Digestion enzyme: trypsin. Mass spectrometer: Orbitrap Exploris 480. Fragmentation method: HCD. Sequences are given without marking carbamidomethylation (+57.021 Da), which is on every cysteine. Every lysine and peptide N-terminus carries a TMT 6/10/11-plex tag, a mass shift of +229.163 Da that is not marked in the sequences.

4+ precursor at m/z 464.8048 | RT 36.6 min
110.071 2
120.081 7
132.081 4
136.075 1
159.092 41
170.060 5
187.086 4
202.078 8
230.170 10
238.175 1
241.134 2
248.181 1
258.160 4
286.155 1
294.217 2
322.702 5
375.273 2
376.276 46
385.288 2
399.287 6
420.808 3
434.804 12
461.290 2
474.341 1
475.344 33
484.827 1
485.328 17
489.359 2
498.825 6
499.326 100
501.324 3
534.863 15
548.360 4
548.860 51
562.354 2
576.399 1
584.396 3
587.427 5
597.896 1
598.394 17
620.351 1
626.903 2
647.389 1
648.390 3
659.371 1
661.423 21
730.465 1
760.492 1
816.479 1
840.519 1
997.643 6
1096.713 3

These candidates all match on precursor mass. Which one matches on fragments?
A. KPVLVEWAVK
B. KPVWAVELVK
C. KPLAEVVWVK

C

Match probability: 99%
Matched peaks: 376.276 y_1; 475.344 y_2; 238.175 y_2++; 661.423 y_3; 760.492 y_4; 587.427 b_1; 294.217 b_1++; 399.287 b_3++; 434.804 b_4++; 997.643 b_5; 499.326 b_5++; 1096.713 b_6; 548.860 b_6++; 598.394 b_7++; 322.702 y_3-NH3++; 258.160 int. VW-CO; 286.155 int. VW; 159.092 imm W; 230.170 tag ion